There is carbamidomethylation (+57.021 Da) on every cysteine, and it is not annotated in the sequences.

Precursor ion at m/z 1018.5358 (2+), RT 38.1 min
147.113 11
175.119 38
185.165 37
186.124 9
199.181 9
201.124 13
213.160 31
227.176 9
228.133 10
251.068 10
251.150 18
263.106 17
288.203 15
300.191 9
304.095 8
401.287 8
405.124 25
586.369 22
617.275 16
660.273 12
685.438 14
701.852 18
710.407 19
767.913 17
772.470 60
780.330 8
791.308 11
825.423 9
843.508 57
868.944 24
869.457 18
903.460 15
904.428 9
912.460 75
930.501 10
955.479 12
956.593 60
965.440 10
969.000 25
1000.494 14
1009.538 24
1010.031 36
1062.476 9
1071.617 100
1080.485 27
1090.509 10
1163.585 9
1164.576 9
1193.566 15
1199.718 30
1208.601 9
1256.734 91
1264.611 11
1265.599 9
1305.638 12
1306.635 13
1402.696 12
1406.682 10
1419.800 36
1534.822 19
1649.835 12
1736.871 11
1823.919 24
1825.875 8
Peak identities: 1071.617 = y10 | 1256.734 = y12 | 912.460 = y17(2+) | 956.593 = y9 | 772.470 = y7 | 843.508 = y8 | 175.119 = y1 | 185.165 = a2 | 1419.800 = y13 | 1010.031 = prec-NH3(2+) | 213.160 = b2 | 1199.718 = y11 | 1080.485 = b10 | 405.124 = int(SSDD) | 969.000 = y18(2+) | 1009.538 = prec-H2O(2+) | 1823.919 = y17 | 868.944 = y16(2+) | 586.369 = y5 | 710.407 = y13(2+) | 1534.822 = y14 | 767.913 = y14(2+) | 617.275 = b6 | 903.460 = y17-H2O(2+) | 288.203 = y2 | 1193.566 = b11 | 685.438 = y6 | 201.124 = int(LS) | 1649.835 = y15 | 1264.611 = b12 | 1736.871 = y16 | 965.440 = b9 | 300.191 = b3 | 227.176 = int(LL) | 825.423 = y15(2+) | 199.181 = int(LL-CO) | 1062.476 = b10-H2O | 186.124 = int(GK) | 780.330 = b7 | 401.287 = y3
Proposed sequence: VLSSDDYGKDLASVNALLR, almost certain, 99%
Mods: none | Calculated monoisotopic mass: 2035.0586 Da | Precursor mass error: -0.8 ppm | Share of listed intensity explained: 79% | Bond coverage: 17 of 18 | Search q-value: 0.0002 | Order taken from the database: N15-A16

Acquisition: Sample source (organism): Pocillopora acuta. Sample details: material: whole larvae (pool of 10); time: planula larva. The peptides come from proteins digested with trypsin. Acquisition details: instrument Q Exactive HF, fragmentation HCD.